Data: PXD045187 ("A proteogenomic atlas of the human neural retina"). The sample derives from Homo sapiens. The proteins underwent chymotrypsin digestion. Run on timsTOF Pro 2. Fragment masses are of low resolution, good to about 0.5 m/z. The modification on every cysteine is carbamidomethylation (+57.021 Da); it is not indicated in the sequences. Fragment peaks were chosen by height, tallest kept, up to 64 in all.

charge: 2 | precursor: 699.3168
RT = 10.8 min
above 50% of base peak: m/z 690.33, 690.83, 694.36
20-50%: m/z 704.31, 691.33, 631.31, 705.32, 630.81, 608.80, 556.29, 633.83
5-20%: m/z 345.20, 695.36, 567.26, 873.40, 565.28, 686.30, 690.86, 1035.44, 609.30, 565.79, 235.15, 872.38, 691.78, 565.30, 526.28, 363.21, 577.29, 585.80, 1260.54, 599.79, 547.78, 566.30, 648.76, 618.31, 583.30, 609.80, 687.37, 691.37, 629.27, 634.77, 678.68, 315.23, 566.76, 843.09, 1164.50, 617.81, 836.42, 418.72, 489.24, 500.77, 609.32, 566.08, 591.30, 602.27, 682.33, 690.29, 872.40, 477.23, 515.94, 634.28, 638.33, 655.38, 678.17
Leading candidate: HPQPEDPAKESY
Confidence: very strong, 99%
Modifications: none
Theoretical neutral mass: 1396.6259 Da
Mass error: -4.9 ppm
Backbone bonds with an ion: 7 of 11
Measured neutral mass: 1396.619 Da
Peak labels: 235.15 = b2, 345.20 = b3-H2O, 363.21 = b3, 526.28 = y4, 565.28 = b10++, 608.80 = b11++, 630.81 = y11++, 686.30 = b6-H2O, 690.33 = precursor-H2O++, 694.36 = y6, 695.36 = y6 isotope, 704.31 = b6, 705.32 = b6 isotope, 872.38 = b8, 1035.44 = y9, 1260.54 = y11